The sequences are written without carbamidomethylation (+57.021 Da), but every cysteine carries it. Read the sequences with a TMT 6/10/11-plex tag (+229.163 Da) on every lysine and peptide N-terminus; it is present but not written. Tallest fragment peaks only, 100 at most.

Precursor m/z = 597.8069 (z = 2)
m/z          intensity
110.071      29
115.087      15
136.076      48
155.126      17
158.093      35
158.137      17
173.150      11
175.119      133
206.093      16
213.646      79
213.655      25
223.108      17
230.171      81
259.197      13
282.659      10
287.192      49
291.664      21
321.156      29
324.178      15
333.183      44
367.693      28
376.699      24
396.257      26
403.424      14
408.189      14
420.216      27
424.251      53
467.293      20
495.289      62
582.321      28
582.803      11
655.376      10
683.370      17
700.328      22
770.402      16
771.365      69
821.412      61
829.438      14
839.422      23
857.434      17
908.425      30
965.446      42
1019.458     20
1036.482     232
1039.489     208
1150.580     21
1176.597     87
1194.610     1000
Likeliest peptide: GHASTSSYR
Posterior probability: 99%
Formula: C47[13C]4H80N15[15N]O17 | Calculated mass: 1193.5992 Da | Precursor mass error: +0.0 ppm | Backbone bonds with an ion: 8 of 8 | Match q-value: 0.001 | Neutral mass: 1193.599 Da | Residues the ladder does not order: none
Identified fragments:
110.07  Imm-H
136.08  Imm-Y
158.09  y1-NH3+
175.12  y1+
230.17  intact tag
259.20  a1+
282.66  b4-H2O++
287.19  b1+
291.66  b4++
321.16  y2-NH3+
333.18  b5-H2O++
376.70  b6-H2O++
396.26  a2+
408.19  y3-NH3+
420.22  b7-H2O++
424.25  b2+
467.29  a3+
495.29  b3+
582.32  b4+
655.38  a5+
683.37  b5+
700.33  y6+
770.40  b6+
771.37  y7+
829.44  a7+
839.42  b7-H2O+
857.43  b7+
908.43  y8+
1194.61  prec+

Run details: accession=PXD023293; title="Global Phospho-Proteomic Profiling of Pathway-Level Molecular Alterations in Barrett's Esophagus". Derived from Homo sapiens. Conditions of this sample: material: esophageal biopsy; multiplexed: Barrett's esophagus, paired adjacent normal and non-Barrett's control biopsies. The enzyme used for digestion was trypsin. For these measurements the instrument was Q Exactive HF-X. Fragment peaks have been charge-reduced to 1+ wherever their charge could be determined.